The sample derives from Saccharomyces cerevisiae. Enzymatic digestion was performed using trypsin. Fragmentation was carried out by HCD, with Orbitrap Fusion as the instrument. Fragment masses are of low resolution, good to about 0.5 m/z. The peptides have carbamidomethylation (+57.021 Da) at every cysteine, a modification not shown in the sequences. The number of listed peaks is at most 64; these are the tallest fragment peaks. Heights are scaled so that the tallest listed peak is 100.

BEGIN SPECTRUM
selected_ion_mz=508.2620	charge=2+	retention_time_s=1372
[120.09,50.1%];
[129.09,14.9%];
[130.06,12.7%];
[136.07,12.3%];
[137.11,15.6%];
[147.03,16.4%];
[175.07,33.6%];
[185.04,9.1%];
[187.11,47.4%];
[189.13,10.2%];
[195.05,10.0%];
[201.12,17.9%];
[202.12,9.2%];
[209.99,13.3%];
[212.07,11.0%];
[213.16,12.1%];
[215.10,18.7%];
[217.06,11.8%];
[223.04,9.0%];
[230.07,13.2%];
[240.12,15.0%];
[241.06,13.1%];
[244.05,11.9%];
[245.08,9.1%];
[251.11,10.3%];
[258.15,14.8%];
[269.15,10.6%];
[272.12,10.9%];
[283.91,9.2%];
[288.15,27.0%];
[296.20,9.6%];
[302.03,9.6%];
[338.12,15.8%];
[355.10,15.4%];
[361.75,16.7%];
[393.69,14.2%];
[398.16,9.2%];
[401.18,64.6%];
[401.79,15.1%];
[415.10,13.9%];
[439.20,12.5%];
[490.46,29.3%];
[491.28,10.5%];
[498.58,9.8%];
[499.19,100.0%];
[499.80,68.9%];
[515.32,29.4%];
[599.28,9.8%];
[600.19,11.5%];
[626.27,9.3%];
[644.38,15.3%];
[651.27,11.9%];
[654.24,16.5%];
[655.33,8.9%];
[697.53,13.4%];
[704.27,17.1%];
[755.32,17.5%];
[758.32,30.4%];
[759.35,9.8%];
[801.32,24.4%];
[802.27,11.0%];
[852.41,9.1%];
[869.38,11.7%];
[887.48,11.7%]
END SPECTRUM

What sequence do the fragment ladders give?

From precursor m/z 508.2620 and charge 2+, the neutral mass comes to 1014.509 Da.

y fragments, read from the C-terminus, starting with one water and one proton (19.018):
y1 175.07: +156.05 = R
y2 288.15: +113.08 = L/I
y3 401.18: +113.03 = L/I
y4 515.32: +114.14 = N
y5 644.38: +129.06 = E
y6 758.32: +113.94 = N
y7 887.48: +129.16 = E
How far from the last y ion to MH+? 128.04 = K/Q

Result: QENENLIR, 1014.509 Da (calculated). These steps cannot tell L from I or K from Q.

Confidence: near certain, 99%
Interpreted peaks: 175.07 (y1), 230.07 (a2), 240.12 (b2-H2O), 258.15 (b2 or y4(2+)), 288.15 (y2), 355.10 (b3-NH3), 401.18 (y3), 499.19 (p-H2O(2+)), 515.32 (y4), 644.38 (y5), 758.32 (y6), 759.35 (y6 M+1), 869.38 (y7-H2O), 887.48 (y7)